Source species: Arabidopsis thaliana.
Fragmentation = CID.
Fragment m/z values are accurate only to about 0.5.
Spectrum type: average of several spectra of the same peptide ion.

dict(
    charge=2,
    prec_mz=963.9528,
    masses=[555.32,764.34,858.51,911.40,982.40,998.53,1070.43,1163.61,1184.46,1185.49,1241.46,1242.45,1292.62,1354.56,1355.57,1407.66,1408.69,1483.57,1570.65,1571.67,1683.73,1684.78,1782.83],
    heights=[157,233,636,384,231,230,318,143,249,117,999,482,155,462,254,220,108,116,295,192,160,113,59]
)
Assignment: (+144.10)-VISELGDSAFEDQC(+57.02)GR, probability 99%
Modifications: an iTRAQ 4-plex tag on the N-terminus and carbamidomethylation on C14
Chemical formula: C77[13C]3H127N22[15N]O30S
Calculated monoisotopic mass: 1925.8911 Da
Cleavages seen: 12 of 15
Protein match: Beta carbonic anhydrase 1, chloroplastic (BCA1, P27140)
Residues: 264-279
Order taken from the database: Q13-R16
Assignments: b4-H2O at 555.32 | y6 at 764.34 | b7 at 858.51 | y7 at 911.40 | y8 at 982.40 | b9-H2O at 998.53 | b10 at 1163.61 | y10 at 1184.46 | y10 isotope at 1185.49 | y11 at 1241.46 | y11 isotope at 1242.45 | b11 at 1292.62 | y12 at 1354.56 | y12 isotope at 1355.57 | b12 at 1407.66 | b12 isotope at 1408.69 | y13 at 1483.57 | y14 at 1570.65 | y14 isotope at 1571.67 | y15 at 1683.73 | y15 isotope at 1684.78